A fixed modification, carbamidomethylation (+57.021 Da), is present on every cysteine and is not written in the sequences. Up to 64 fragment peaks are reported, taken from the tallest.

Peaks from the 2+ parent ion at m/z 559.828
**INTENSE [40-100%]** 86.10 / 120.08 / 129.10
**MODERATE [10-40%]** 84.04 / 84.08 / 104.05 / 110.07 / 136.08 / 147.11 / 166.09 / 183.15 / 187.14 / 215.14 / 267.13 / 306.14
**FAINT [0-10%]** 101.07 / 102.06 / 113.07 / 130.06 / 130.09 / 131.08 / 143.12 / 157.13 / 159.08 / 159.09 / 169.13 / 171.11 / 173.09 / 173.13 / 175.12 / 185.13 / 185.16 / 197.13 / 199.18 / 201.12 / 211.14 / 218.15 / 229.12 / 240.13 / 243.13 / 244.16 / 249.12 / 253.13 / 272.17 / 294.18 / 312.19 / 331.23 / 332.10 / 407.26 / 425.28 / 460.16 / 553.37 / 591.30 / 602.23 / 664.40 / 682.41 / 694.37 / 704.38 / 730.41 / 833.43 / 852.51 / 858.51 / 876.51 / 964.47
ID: LEKPLTIGTF, probability 60%
Fragment annotation: 166.09 y1 +F; 267.13 y2 +T; 876.51 y8; 243.13 b2 +LE; 682.41 b6; 852.51 b8 +IG; 249.12 y2-H2O; 306.14 y3-H2O; 730.41 y7-H2O; 858.51 y8-H2O; 664.40 b6-H2O; 215.14 a2; 131.08 internal-GT-CO; 143.12 internal-IG-CO; 159.08 internal-GT; 171.11 internal-IG; 183.15 internal-PL-CO; 211.14 internal-PL; 294.18 internal-PLT-H2O; 312.19 internal-PLT; 425.28 internal-PLTI; 84.04 E-H2O immonium; 84.08 K-NH3 immonium; 86.10 L/I immonium; 102.06 E immonium; 120.08 F immonium

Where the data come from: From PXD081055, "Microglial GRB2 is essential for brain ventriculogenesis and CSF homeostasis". Taxon: Mus musculus. Conditions of this sample: material: whole brain; genotype: microglia-specific Grb2 knockout (Cx3cr1-Cre Grb2 fl/fl); health: hydrocephalus. Enzyme: trypsin. The spectra come from Q Exactive Plus, and fragmentation was by HCD.